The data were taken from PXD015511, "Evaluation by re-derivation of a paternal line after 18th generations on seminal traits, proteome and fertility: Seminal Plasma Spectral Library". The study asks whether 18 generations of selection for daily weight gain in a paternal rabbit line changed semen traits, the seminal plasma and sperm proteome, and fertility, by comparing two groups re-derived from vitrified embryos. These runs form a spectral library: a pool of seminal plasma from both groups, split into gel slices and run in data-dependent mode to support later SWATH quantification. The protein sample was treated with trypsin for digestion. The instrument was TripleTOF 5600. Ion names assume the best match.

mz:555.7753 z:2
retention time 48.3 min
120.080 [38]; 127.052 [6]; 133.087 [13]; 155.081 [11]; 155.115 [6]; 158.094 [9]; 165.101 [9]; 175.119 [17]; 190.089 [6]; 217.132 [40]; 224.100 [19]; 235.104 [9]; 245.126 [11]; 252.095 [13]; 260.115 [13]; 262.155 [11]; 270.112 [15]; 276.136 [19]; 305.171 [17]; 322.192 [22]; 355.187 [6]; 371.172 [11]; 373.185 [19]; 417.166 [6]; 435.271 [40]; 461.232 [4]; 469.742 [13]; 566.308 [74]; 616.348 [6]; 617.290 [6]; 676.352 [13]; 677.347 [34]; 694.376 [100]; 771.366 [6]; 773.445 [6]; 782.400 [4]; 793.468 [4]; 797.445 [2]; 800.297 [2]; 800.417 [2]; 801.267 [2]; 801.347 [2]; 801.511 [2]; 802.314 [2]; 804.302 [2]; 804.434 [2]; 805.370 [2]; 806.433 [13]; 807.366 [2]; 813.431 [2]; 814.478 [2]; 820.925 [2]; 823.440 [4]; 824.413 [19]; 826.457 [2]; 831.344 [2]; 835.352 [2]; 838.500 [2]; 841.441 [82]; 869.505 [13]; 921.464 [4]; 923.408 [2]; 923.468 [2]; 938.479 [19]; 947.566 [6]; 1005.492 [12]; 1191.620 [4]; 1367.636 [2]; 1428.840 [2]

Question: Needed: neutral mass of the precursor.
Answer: 1109.536 Da = 2 × (m/z − 1.00728).

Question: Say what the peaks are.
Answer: y1+ +R = 175.119; y2+ +F = 322.192; y3+ +L = 435.271; y4+ +M = 566.308; y5+ +Q = 694.376; y6+ +F = 841.441; y7+ +P = 938.479; y7++ = 469.742; b3+ +DGP = 270.112; y1-NH3+ = 158.094; y5-NH3+ = 677.347; y6-NH3+ = 824.413; y7-NH3+ = 921.464; y7-NH3++ = 461.232; b3-H2O+ = 252.095; internal GP = 155.081; internal FQ = 276.136; internal PFQ = 373.185; F immonium = 120.080

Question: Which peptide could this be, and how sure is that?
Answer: DGPFQMLFR (near certain)

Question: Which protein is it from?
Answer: Lipocalin/cytosolic fatty-acid binding domain-containing protein (LOC103347146, A0A5F9D7J5), residues 49 to 57.

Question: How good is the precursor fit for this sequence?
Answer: +2.9 ppm, based on a calculated m/z of 555.7737.